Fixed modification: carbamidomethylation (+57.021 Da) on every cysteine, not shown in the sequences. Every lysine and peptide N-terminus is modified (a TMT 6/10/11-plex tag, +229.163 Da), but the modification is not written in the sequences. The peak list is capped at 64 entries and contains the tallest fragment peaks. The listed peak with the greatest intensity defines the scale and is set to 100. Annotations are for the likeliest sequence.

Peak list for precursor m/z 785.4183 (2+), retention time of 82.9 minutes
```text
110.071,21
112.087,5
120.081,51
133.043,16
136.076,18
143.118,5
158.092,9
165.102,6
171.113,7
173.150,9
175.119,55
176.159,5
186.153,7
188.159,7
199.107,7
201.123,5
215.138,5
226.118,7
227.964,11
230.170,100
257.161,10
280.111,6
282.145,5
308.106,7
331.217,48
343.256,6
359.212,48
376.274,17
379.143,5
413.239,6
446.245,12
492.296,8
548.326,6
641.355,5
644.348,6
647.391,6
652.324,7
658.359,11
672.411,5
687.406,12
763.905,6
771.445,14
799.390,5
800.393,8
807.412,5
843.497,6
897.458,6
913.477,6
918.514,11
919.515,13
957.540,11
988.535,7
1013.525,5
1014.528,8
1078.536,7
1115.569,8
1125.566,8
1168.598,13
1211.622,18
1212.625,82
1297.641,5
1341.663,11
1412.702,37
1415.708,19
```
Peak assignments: y1 175.119, y4 492.296, y5 652.324, y6 799.390, y8 1013.525, y10 1211.622, b1 359.212, b4 658.359, b5 771.445, b6 918.514, b7 1078.536, y1-17 158.092, y2-17 257.161, a1 331.217, CFA internal 379.143, PTTL internal 413.239, immonium R-17 112.087, immonium F 120.081, immonium C(cam) 133.043, cleaved tag 230.170
Proposed peptides:
1) EPTTLFCFAVR 99%
Modified residues: only the fixed ones; Error: -0.2 ppm; Share of listed intensity explained: 48%; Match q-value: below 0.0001; Measured neutral mass: 1568.822 Da; Residues whose order the peaks leave open: P2-T3, F8-V10

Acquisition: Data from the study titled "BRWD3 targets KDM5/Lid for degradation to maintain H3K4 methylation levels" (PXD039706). Sample: Drosophila melanogaster. Conditions of this sample: material: embryos; time: 18-24 h after egg laying; extract: anti-HA immunoprecipitation; mixed conditions: BRWD3-HA IP and Oregon-R control IP, 3 replicates each. enzyme=trypsin. MS instrument: Orbitrap Fusion | fragmentation: HCD.